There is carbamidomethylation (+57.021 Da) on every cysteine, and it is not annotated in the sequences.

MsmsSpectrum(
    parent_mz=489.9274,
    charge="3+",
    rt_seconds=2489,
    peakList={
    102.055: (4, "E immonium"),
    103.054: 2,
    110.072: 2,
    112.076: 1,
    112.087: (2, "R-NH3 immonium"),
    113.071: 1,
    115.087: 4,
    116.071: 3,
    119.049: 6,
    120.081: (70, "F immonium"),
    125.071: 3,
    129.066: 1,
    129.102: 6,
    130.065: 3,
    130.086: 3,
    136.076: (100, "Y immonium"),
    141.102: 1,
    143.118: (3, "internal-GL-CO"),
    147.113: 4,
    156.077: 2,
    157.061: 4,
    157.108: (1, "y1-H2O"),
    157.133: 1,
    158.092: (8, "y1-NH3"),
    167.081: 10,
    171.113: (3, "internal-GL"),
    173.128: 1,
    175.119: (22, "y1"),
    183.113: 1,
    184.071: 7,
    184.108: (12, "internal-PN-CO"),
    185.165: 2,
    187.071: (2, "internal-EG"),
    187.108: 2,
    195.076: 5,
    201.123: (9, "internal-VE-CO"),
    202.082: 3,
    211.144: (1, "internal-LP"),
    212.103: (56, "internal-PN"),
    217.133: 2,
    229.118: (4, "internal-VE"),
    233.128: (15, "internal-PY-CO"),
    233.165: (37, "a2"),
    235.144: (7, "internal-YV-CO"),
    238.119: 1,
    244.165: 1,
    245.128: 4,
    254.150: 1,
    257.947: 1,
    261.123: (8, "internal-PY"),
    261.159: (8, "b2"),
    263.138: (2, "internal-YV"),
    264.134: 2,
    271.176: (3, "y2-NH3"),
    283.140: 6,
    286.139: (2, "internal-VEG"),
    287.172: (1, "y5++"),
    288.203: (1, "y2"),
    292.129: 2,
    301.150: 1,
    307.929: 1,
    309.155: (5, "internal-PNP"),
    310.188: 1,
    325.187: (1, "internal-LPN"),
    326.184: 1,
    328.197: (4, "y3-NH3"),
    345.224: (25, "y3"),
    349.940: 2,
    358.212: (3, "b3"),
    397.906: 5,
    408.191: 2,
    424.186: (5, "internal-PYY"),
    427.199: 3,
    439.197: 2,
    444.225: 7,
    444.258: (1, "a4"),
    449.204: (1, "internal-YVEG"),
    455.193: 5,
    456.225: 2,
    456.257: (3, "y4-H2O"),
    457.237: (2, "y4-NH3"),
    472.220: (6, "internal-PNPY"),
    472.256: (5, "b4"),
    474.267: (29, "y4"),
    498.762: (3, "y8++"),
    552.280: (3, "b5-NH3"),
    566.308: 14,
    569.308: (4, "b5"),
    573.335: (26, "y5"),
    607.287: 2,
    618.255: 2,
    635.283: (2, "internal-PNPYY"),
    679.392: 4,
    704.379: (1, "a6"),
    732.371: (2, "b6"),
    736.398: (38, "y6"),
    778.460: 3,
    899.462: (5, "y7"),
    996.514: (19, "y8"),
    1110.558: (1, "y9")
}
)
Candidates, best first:
1. FLPNPYYVEGLR: 99%
Calculated monoisotopic mass: 1466.7558 Da
Precursor mass error: +3.1 ppm
Bond coverage: 10 of 11
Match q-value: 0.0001
Protein's organism: Roseburia intestinalis
Measured neutral mass: 1466.760 Da
Order not shown by the fragments: F1-L2

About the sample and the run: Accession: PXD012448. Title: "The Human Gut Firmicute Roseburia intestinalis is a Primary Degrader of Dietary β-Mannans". Source species: Roseburia intestinalis L1-82. Recorded for this sample: strain: L1-82; genome: PRJNA30005; medium: YCFA with 0.5% glucose; time: mid-exponential phase. Digest: trypsin. Spectra were recorded on Q Exactive using HCD fragmentation.